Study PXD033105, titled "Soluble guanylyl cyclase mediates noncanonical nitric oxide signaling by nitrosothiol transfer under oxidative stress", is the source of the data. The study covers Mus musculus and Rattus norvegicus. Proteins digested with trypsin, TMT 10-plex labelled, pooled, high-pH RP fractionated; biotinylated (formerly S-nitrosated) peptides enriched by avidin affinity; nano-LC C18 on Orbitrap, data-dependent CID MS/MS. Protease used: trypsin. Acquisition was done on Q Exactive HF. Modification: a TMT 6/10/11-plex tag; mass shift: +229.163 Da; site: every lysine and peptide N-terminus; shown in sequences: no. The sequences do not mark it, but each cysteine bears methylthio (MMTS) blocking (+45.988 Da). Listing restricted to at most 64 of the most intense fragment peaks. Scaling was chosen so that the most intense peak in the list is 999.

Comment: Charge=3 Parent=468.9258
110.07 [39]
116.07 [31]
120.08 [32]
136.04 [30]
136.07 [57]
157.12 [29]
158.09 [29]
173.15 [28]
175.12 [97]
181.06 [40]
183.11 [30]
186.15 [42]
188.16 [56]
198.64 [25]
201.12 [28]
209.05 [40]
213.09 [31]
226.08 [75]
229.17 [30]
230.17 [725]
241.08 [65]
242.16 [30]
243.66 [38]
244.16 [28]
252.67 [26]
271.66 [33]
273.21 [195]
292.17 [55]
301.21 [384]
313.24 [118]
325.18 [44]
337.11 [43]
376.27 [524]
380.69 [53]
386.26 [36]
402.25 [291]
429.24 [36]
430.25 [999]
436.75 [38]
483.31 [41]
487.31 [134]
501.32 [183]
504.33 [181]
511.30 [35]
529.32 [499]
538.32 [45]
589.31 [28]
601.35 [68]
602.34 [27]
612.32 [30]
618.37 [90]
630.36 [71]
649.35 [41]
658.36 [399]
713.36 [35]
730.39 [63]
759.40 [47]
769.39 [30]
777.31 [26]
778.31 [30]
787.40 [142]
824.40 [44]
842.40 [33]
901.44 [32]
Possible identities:
* AEVEENQK, 99%
Mods: only the fixed ones
Monoisotopic mass: 1403.7662 Da
Mass error: -7.6 ppm
Share of listed intensity explained: 75%
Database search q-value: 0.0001
Observed mass: 1403.756 Da
Stretches of unproven order: none
Fragment annotation:
mz,ion
230.17,intact tag
244.16,y2-NH3++
252.67,y2++
273.21,a1
301.21,b1
376.27,y1
402.25,a2
430.25,b2
487.31,y2-NH3
501.32,a3
504.33,y2
511.30,b3-H2O
529.32,b3
601.35,y3-NH3
618.37,y3
630.36,a4
658.36,b4
730.39,y4-NH3
759.40,a5
769.39,b5-H2O
787.40,b5
901.44,b6